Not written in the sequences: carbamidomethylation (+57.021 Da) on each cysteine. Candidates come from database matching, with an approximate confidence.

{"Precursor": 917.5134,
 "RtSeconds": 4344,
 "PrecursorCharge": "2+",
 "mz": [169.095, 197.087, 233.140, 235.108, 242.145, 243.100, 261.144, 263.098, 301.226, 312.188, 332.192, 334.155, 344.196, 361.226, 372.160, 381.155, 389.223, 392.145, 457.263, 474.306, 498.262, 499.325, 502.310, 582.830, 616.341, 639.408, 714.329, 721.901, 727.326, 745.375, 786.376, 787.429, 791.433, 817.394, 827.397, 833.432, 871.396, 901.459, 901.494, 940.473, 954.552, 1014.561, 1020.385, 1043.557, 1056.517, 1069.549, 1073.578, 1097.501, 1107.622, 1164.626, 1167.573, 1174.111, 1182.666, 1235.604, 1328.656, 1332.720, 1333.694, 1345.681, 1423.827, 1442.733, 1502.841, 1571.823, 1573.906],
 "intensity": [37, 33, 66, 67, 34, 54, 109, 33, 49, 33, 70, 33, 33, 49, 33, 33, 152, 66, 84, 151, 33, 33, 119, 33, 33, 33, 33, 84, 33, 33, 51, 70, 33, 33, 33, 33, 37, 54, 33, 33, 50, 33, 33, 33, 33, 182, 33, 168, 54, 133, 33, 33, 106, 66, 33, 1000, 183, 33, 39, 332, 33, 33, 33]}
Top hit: LFAGIPAPIYFGALIDR
Estimated confidence: 0.60
Other contenders: IFAGIPAPIYFGALIDR [0.30]
Explained peaks (best match): y12 1332.720, b4 389.223, a5 474.306, y10 1164.626, b5 502.310, b3 332.192, y15^2 787.429, y10^2 582.830, y7 791.433, y14 1502.841

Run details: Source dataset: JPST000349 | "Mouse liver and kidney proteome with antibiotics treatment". organism=Mus musculus. Enzyme used for proteolysis: trypsin. Tandem mass spectra were obtained on TripleTOF 5600.